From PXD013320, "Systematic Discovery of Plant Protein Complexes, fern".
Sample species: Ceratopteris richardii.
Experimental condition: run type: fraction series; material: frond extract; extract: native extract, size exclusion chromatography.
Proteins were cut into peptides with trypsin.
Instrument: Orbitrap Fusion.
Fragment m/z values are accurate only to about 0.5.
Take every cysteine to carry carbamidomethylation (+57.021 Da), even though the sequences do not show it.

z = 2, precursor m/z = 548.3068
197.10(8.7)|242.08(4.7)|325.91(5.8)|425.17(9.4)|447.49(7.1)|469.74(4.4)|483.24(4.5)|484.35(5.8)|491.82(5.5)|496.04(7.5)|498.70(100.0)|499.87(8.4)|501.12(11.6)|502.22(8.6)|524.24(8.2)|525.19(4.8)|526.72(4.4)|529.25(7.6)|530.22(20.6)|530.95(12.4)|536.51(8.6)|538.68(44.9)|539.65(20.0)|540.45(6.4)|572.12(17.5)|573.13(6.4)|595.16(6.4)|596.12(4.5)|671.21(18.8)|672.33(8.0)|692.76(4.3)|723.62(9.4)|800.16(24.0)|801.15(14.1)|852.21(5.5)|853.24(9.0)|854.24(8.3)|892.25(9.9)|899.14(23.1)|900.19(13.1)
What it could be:
  VPVEVAPAEGK - almost certain, 99%
Mods: none
Formula: C49H82N12O16
Theoretical neutral mass: 1094.5972 Da
Backbone bonds with an ion: 7 of 10
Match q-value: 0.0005
Observed mass: 1094.599 Da
Order taken from the database: P7-E9, G10-K11
Explained peaks:
197.10(8.7) (b2)|242.08(4.7) (y5-H2O++)|325.91(5.8) (?)|425.17(9.4) (b4)|447.49(7.1) (?)|469.74(4.4) (?)|483.24(4.5) (y5-H2O)|484.35(5.8) (?)|491.82(5.5) (?)|496.04(7.5) (?)|498.70(100.0) (y10++)|499.87(8.4) (?)|501.12(11.6) (y5)|502.22(8.6) (?)|524.24(8.2) (b5)|525.19(4.8) (?)|526.72(4.4) (?)|529.25(7.6) (?)|530.22(20.6) (?)|530.95(12.4) (?)|536.51(8.6) (?)|538.68(44.9) (?)|539.65(20.0) (?)|540.45(6.4) (?)|572.12(17.5) (y6)|573.13(6.4) (y6 isotope)|595.16(6.4) (b6)|596.12(4.5) (?)|671.21(18.8) (y7)|672.33(8.0) (y7 isotope)|692.76(4.3) (?)|723.62(9.4) (?)|800.16(24.0) (y8)|801.15(14.1) (y8 isotope)|852.21(5.5) (?)|853.24(9.0) (?)|854.24(8.3) (?)|892.25(9.9) (b9)|899.14(23.1) (y9)|900.19(13.1) (y9 isotope)